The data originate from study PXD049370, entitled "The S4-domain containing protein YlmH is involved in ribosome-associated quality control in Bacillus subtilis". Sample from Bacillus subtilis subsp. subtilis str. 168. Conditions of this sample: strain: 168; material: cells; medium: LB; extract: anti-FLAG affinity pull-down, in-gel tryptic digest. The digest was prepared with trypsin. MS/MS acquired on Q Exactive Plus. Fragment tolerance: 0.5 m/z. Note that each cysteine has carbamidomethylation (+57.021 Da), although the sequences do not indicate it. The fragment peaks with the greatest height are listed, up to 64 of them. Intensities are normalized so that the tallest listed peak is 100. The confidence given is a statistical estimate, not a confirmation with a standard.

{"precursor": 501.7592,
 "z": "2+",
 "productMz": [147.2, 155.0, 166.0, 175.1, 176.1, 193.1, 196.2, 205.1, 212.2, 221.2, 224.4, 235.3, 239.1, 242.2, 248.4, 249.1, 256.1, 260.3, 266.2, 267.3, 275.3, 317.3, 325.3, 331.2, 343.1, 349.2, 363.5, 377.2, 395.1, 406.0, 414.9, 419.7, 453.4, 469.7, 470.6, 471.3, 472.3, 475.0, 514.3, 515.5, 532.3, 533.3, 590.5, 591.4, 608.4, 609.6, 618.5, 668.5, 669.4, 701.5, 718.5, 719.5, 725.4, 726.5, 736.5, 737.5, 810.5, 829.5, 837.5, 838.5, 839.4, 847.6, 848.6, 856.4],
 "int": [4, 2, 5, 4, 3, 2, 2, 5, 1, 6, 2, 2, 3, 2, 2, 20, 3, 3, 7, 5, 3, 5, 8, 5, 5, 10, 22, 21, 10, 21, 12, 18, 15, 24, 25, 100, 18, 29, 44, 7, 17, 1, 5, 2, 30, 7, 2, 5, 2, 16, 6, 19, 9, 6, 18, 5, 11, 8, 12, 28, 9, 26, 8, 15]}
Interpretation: [Formyl]-HTQHPGGLK (fairly high, 90%)
Chemical formula: C43H67N15O13
Share of listed intensity explained: 53%
Protein: Large ribosomal subunit protein uL13 (rplM, P70974)
Residues: 78-86
Measured neutral mass: 1001.504 Da
Order not shown by the fragments: P5-G6
Matched peaks: y1 = 147.2 | b1 = 166.0 | a2 = 239.1 | y2-H2O = 242.2 | b2-H2O = 249.1 | y2 = 260.3 | y3 = 317.3 | b3-H2O = 377.2 | b3 = 395.1 | y5 = 471.3 | y5 M+1 = 472.3 | b4-H2O = 514.3 | b4-H2O M+1 = 515.5 | b4 = 532.3 | b4 M+1 = 533.3 | y6 = 608.4 | y6 M+1 = 609.6 | b6-H2O = 668.5 | y7-H2O = 718.5 | b7-H2O = 725.4 | y7 = 736.5 | y7 M+1 = 737.5 | y8 = 837.5 | b8-H2O = 838.5 | b8 = 856.4